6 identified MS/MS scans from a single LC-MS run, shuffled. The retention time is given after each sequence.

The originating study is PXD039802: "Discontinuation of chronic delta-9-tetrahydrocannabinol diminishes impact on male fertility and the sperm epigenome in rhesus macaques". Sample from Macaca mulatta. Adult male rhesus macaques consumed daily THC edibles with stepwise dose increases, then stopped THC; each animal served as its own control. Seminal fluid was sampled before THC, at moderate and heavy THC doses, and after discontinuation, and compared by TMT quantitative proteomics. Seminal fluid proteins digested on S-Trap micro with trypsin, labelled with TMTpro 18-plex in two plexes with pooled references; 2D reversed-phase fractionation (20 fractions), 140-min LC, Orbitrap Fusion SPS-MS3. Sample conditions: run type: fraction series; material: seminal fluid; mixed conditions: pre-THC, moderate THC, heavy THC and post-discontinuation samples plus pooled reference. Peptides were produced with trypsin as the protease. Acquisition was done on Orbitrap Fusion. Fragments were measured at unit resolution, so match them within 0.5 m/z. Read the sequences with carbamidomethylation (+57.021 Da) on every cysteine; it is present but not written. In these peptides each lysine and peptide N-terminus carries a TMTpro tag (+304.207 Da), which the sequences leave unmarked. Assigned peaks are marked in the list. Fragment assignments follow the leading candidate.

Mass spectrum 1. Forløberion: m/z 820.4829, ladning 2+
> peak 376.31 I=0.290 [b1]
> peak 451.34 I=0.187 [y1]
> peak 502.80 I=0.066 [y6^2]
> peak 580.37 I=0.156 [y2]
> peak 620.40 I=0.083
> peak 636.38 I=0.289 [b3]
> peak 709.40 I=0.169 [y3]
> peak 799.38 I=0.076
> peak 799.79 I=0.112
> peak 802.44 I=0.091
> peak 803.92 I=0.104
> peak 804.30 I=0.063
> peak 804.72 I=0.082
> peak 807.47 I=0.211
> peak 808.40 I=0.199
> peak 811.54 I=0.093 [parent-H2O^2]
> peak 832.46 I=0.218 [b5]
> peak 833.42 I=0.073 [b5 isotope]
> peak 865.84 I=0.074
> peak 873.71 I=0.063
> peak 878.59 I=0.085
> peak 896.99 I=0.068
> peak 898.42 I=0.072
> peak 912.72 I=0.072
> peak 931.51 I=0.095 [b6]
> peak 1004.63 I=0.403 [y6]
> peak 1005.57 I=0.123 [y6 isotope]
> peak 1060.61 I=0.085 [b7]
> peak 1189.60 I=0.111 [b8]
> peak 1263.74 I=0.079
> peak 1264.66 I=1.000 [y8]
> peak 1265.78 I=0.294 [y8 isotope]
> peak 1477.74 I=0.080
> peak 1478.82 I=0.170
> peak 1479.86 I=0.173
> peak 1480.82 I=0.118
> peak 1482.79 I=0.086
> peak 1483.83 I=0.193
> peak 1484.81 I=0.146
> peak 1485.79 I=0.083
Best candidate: APYPVVEEK - confident, 99%
Eluted at 66.1 min

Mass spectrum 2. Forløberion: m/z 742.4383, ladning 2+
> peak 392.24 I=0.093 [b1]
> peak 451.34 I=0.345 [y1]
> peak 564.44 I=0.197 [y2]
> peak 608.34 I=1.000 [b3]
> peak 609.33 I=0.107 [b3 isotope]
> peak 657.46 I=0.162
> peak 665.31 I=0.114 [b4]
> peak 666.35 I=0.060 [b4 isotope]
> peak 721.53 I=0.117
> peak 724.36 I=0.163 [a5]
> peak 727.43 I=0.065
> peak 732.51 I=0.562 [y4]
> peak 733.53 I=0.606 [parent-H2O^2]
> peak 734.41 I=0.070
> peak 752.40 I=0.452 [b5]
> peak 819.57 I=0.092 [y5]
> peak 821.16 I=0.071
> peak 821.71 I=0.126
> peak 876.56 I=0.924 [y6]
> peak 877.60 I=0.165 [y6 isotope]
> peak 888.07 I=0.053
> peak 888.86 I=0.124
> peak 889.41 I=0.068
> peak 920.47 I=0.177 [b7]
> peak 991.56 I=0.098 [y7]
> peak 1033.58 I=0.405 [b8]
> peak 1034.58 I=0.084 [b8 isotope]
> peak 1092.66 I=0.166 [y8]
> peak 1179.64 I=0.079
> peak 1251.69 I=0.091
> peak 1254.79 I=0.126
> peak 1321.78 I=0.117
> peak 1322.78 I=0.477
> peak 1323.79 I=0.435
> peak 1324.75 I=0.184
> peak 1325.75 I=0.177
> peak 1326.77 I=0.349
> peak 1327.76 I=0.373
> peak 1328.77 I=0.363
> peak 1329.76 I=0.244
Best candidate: STDGSPALK - confident, 99%
Eluted at 47.5 min

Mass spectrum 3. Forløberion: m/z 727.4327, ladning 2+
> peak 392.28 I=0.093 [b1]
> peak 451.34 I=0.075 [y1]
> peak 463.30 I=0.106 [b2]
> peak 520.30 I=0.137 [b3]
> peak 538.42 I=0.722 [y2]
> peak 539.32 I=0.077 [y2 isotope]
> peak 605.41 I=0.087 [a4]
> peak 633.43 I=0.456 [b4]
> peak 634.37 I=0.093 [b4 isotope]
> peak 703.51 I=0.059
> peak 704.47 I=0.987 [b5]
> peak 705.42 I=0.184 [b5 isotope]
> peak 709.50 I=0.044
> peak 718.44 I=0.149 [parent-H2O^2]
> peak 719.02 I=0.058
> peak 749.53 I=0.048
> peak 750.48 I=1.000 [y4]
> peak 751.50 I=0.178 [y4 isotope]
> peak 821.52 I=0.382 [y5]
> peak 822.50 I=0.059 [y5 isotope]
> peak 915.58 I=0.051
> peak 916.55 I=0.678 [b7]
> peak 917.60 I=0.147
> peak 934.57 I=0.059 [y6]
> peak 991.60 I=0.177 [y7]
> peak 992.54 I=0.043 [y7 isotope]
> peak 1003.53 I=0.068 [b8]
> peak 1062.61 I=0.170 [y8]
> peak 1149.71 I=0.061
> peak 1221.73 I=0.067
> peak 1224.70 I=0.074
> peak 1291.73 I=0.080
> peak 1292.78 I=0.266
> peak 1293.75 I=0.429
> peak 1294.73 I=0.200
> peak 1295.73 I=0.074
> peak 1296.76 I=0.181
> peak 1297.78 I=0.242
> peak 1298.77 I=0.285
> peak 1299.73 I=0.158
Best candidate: SAGLAPDSK - confident, 99%
Eluted at 47.5 min

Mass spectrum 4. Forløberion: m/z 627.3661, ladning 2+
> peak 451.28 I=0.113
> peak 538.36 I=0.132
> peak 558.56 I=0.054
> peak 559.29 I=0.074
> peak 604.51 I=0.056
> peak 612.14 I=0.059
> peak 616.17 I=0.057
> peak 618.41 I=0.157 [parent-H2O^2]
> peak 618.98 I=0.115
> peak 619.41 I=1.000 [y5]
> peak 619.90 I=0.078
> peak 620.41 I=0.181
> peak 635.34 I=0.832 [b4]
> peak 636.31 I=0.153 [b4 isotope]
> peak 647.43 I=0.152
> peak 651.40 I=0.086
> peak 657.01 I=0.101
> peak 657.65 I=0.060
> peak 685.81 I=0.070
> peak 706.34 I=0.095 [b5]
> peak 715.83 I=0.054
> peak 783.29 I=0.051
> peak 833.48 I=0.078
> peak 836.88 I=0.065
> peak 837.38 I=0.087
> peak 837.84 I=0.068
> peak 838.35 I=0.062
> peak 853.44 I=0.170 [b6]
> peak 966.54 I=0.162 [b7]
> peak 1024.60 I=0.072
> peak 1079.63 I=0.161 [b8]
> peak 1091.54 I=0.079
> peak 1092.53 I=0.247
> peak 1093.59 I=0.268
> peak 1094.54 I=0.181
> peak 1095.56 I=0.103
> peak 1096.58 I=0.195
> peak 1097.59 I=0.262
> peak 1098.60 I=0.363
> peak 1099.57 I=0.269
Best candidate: GSADAFIIR - probable, 95%
Eluted at 66.8 min

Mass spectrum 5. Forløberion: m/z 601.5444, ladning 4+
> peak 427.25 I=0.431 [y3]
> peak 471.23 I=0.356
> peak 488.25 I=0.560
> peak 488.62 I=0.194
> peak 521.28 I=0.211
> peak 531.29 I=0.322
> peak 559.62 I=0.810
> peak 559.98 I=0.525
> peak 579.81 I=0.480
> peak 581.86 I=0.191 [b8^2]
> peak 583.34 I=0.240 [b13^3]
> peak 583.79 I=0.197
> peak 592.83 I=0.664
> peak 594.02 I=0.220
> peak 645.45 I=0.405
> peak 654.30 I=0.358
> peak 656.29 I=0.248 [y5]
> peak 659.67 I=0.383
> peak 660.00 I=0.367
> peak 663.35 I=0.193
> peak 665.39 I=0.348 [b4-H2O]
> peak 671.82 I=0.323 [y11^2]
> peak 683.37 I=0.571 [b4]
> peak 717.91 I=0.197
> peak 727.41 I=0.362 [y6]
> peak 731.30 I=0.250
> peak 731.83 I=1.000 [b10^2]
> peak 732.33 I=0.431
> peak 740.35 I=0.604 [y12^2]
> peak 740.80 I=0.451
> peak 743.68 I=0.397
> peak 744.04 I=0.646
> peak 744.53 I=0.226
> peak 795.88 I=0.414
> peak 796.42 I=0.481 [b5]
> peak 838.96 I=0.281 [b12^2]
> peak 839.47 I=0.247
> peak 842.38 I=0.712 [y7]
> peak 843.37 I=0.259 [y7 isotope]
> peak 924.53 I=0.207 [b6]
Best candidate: GSFSIQHTYHVDANDHDR - confident, 99%
Eluted at 45.9 min

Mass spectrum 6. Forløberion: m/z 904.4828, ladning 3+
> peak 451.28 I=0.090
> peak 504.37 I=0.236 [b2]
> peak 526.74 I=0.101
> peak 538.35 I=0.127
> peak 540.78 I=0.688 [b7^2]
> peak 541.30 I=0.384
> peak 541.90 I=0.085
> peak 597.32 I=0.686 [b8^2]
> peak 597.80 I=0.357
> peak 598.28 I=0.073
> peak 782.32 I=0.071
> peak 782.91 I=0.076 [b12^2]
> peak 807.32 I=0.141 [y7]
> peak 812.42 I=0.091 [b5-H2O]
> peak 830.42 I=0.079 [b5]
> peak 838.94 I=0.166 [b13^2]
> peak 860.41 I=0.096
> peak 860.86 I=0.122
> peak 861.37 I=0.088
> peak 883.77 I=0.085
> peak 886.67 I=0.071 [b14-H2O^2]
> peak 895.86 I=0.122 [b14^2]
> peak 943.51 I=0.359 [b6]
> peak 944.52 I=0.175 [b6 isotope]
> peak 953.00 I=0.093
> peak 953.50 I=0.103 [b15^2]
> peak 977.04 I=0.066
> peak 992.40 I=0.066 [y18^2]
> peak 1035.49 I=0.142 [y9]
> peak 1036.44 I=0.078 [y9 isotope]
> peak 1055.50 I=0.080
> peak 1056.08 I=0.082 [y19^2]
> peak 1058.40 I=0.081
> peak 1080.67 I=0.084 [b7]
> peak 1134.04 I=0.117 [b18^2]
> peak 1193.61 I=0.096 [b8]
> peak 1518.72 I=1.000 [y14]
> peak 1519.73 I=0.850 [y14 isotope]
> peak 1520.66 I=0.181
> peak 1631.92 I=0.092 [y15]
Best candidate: QAPQTIHLPSGEILDVFDAAER - confident, 99%
Eluted at 106.7 min